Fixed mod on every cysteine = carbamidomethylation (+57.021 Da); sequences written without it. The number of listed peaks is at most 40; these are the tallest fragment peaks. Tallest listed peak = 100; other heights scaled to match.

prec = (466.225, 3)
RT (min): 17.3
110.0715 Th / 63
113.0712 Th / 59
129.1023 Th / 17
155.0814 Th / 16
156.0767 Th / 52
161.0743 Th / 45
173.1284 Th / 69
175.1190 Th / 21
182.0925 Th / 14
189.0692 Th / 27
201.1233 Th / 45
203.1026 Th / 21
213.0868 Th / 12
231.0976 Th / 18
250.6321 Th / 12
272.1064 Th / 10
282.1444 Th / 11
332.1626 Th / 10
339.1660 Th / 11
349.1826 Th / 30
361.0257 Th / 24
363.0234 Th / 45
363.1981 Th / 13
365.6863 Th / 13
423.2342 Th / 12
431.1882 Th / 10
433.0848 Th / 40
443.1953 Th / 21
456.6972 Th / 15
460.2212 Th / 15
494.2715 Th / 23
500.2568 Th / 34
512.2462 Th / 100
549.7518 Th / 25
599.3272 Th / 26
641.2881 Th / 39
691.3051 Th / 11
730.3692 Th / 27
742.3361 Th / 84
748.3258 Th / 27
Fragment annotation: {"156.0767": "y1 +H", "431.1882": "y4 +SST", "691.3051": "y6 +PY", "748.3258": "y7 +G", "443.1953": "y8^2 +H", "549.7518": "y11^2 +AAA", "182.0925": "b2-H2O", "282.1444": "b3-NH3", "423.2342": "b5-H2O", "494.2715": "b6-H2O", "460.2212": "parent-H2O^3", "110.0715": "immonium H"}
Call: QAVAAAHGPYSSTH
How sure: highly likely
Other possibilities: none close
Elemental formula: C60H89N19O20
Calculated monoisotopic mass: 1395.6531 Da
Bonds covered: 6 of 13
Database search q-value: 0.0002
Observed mass: 1395.653 Da
Further peaks fit a co-eluting peptide: SLMVHTSR (2+, m/z 465.74): y1 175.1190, b2 201.1233, b3 332.1626, y3 363.1981, y4 500.2568, y5 599.3272, y6 730.3692

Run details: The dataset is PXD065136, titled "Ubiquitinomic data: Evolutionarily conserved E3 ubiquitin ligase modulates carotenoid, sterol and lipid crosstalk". Sample from Phaffia rhodozyma. The sample: strain: CBS 6938; material: cells; time: 12 h culture; extract: K-ε-GG ubiquitin remnant peptide enrichment. Digestion was done with trypsin. Recorded with HCD fragmentation (instrument: Q Exactive HF-X).